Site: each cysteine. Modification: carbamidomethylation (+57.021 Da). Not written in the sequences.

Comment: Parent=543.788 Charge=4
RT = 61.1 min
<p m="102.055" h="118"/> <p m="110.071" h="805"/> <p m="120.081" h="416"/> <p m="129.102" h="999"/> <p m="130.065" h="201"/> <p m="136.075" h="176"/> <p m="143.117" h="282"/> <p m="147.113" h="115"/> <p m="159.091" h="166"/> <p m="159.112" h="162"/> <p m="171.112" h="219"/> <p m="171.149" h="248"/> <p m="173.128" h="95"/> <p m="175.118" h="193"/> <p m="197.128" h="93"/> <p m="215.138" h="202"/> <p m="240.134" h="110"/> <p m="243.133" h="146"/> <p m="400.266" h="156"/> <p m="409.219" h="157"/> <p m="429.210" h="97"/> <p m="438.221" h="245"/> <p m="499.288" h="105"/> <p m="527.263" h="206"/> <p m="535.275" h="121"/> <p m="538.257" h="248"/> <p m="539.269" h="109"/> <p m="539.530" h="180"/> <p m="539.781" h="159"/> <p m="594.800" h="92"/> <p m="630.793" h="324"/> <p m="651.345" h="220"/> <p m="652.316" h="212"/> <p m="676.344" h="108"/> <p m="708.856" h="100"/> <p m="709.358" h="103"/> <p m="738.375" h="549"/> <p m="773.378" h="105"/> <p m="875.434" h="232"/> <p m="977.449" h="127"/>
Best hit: KQEIKELDEALHSLEFSR
Probability correct: 99%
Matched intensity: 54% | Protein: Coiled-coil domain-containing protein 180 (CCDC180, Q9P1Z9) | Location: 257-274 | Observed mass: 2171.123 Da | Stretches of unproven order: K1-I4, E9-L11, F16-S17
Identified fragments: imm(E) 102.055, imm(H) 110.071, b2-H2O^2 120.081, y1 175.118, internal-EI-CO 215.138, b2-NH3 240.134, internal-EI 243.133, y3 409.219, y7^2 438.221, b4 499.288, y4 538.257, precursor-NH3^4 539.530, precursor-NH3^4 isotope 539.781, y10^2 594.800, y5 651.345, y11^2 652.316, y12^2 708.856, y12^2 isotope 709.358, y6 738.375, y13^2 773.378, y7 875.434

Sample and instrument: organism=Homo sapiens. Cleaved with trypsin. Fragmentation mode: HCD.